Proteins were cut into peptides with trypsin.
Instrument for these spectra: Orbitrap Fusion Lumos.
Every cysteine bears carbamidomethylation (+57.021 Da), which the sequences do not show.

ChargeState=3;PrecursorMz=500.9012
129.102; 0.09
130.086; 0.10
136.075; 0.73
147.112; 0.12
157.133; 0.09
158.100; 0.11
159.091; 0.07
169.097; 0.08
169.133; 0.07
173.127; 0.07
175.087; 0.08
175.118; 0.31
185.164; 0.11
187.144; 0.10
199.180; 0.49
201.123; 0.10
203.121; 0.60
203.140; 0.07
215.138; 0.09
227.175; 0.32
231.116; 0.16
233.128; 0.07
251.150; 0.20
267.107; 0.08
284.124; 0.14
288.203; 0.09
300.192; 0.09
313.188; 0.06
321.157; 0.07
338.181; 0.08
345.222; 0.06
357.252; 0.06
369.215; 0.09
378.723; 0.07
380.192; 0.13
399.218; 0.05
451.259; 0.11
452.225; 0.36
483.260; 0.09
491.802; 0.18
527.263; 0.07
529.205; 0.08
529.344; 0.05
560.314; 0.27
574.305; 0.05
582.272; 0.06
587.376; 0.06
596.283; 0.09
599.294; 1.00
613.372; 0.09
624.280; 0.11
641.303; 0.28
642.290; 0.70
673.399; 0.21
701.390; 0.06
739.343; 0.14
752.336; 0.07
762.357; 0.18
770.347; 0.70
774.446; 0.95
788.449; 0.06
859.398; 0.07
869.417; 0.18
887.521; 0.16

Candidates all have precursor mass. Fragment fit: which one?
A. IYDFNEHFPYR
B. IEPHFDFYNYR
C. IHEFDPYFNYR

IHEFDPYFNYR, listed as C. How many b and y ions match? 3 for A, 6 for B and 12 for C.

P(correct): 0.99
Ion assignments: 136.075 (immonium Y), 175.118 (y1), 251.150 (b2), 321.157 (y2-17), 338.181 (y2), 380.192 (b3), 452.225 (y3), 527.263 (b4), 529.205 (HEFD internal), 582.272 (b9^2), 599.294 (y4), 624.280 (b5-18), 642.290 (b5), 739.343 (b6), 762.357 (y5), 859.398 (y6)